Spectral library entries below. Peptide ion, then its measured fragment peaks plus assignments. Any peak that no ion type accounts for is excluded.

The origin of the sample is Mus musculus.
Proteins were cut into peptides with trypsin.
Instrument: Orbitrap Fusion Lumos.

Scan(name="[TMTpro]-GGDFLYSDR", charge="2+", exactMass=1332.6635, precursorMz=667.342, peakList={175.12: (999, "y1"), 800.40: (823, "y6"), 681.36: (355, "b4"), 136.08: (312, "imm. Y"), 534.29: (290, "b3"), 794.44: (218, "b5"), 120.08: (191, "imm. F"), 158.09: (150, "y1-NH3"), 360.15: (122, "y3-NH3"), 424.22: (81, "FLY internal"), 273.12: (75, "y2-NH3"), 540.24: (73, "y4"), 523.22: (63, "y4-NH3"), 112.09: (62, "imm. R-NH3"), 377.18: (61, "y3"), 766.45: (56, "a5"), 320.12: (48, "GDF internal"), 783.37: (44, "y6-NH3"), 261.16: (44, "FL internal"), 957.50: (43, "b6"), 898.40: (41, "y7-NH3"), 305.22: (41, "intact tag"), 203.07: (41, "SD internal")})
Reliability: very strong

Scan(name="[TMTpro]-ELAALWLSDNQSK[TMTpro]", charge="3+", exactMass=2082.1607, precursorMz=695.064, peakList={689.42: (999, "b4"), 159.09: (968, "imm. W"), 451.32: (487, "y1"), 618.38: (394, "b3"), 538.36: (272, "y2"), 547.34: (165, "b2"), 305.22: (162, "intact tag"), 434.26: (105, "b1"), 649.39: (95, "y3-NH3"), 988.59: (81, "b6"), 666.41: (79, "y3"), 895.49: (64, "y5"), 965.50: (63, "y6-NH3"), 102.06: (62, "imm. E"), 661.42: (55, "a4")})
Reliability: very strong

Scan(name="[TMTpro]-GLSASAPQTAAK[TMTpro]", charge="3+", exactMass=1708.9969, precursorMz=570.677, peakList={720.42: (999, "b5"), 522.36: (950, "y2"), 451.32: (912, "y1"), 226.12: (777, "PQ internal"), 791.46: (756, "b6"), 702.41: (703, "b5-H2O"), 694.45: (594, "y4"), 633.39: (584, "b4"), 593.40: (543, "y3"), 562.36: (501, "b3"), 309.16: (447, "PQT-H2O internal"), 475.32: (446, "b2"), 773.45: (384, "b6-H2O"), 763.47: (280, "a6"), 305.22: (248, "intact tag"), 198.12: (247, "PQ-CO internal"), 327.17: (196, "PQT internal"), 362.24: (185, "b1"), 692.43: (184, "a5"), 605.40: (145, "a4"), 101.07: (141, "imm. Q"), 805.48: (136, "y5-NH3"), 544.34: (132, "b3-H2O"), 212.10: (121, "QT-H2O internal"), 447.33: (120, "a2"), 145.10: (109, "TA-CO internal"), 402.75: (88, "y5-H2O^2+"), 615.38: (77, "b4-H2O"), 173.09: (73, "TA internal"), 230.12: (62, "QT internal")})
Reliability: very strong